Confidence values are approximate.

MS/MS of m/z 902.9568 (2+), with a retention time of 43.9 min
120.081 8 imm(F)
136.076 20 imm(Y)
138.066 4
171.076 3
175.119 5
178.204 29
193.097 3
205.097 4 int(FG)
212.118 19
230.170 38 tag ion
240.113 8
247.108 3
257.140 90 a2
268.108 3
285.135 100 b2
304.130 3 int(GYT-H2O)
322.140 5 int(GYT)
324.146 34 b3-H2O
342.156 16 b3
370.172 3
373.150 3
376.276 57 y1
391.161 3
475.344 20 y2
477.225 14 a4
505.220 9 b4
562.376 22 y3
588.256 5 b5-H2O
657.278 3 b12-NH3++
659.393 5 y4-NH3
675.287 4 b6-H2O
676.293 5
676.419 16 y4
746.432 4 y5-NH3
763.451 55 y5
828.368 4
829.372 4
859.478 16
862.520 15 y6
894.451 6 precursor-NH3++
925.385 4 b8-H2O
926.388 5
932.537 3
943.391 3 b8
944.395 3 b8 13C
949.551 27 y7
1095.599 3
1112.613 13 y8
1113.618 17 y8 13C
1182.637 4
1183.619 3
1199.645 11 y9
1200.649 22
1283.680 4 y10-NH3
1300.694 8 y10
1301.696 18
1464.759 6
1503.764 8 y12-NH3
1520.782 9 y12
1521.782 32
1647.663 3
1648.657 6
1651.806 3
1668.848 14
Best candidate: HFGYTSYSVSNSVK[TMT6plex] (prob. 99%)
Precursor mass error: -0.2 ppm
Share of listed intensity explained: 74%
Protein match: Cathepsin B (Ctsb, P10605)
Residues: 224-237
Organism: Mus musculus

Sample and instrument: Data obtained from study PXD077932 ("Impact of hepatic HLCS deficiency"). The sample comes from Mus musculus. The sample: run type: fraction series; material: liver; genotype: Hlcs floxed; time: 24 h fasted; tmt mix: eGFP-injected control and iCre-injected Hlcs liver knockout; fraction: 14. Protease used: trypsin. Acquisition details: instrument Orbitrap Fusion Lumos, fragmentation HCD.